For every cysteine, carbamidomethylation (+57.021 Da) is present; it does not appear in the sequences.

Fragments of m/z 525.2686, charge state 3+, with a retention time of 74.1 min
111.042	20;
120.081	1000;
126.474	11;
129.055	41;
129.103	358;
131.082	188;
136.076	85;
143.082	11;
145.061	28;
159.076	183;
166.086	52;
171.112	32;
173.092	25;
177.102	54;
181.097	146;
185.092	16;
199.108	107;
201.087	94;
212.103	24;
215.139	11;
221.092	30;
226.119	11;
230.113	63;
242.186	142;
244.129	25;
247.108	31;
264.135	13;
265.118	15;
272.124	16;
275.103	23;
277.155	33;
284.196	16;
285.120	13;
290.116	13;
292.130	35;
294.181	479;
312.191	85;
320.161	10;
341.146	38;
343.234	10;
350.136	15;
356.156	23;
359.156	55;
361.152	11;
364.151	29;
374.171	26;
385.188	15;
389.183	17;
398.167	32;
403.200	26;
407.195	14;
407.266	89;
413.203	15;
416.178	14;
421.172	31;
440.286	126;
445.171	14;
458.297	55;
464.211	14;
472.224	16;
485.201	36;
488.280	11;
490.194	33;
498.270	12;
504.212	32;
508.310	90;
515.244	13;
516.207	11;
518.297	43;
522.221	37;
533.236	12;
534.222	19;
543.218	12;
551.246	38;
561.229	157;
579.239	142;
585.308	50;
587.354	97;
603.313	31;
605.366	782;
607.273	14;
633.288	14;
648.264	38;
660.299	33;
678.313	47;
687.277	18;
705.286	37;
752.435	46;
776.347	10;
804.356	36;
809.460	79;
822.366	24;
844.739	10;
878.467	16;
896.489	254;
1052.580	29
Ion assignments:
  166.09 y1+
  294.18 y2+
  407.27 y3+
  508.31 y4+
  605.37 y5+
  752.44 y6+
  809.46 y7+
  896.49 y8+
  1052.58 y10+
  159.08 b2+
  230.11 b3+
  359.16 b4+
  522.22 b5+
  579.24 b6+
  678.31 b7+
  822.37 b9+
  277.16 y2-NH3+
  587.35 y5-H2O+
  878.47 y8-H2O+
  212.10 b3-H2O+
  341.15 b4-H2O+
  504.21 b5-H2O+
  561.23 b6-H2O+
  660.30 b7-H2O+
  804.36 b9-H2O+
  131.08 a2+
  551.25 a6+
  143.08 int. AA
  145.06 int. SG
  171.11 int. PT-CO
  173.09 int. AE-CO
  181.10 int. PT-H2O
  199.11 int. PT
  201.09 int. AE
  215.14 int. TI
  221.09 int. YG
  226.12 int. GVS-H2O
  242.19 int. IK
  244.13 int. GVS
  272.12 int. AAE
  292.13 int. SGF
  312.19 int. PTI
  320.16 int. YGV
  343.23 int. TIK
  350.14 int. EYG
  364.15 int. AEY
  389.18 int. SGFP
  403.20 int. GFPT
  407.20 int. YGVS
  421.17 int. AEYG
  440.29 int. PTIK
  120.08 F immonium
  136.08 Y immonium
Peptide call: SAAEYGVSGFPTIKF
Confidence in the match: 0.99
Mass error: +1.0 ppm | Cleavages seen: 13 of 14 | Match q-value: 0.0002 | Protein's organism: Sordaria macrospora | Measured neutral mass: 1572.784 Da

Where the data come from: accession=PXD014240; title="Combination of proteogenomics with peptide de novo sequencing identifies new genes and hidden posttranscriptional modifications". Source organism: Sordaria macrospora. Experimental condition: strain: R19027 (wild type); genotype: wild type; genome: PRJNA391581; material: mycelium; time: 7 days; medium: BMM liquid medium; method: trypsin digestion, pH 8. For digestion, trypsin was used.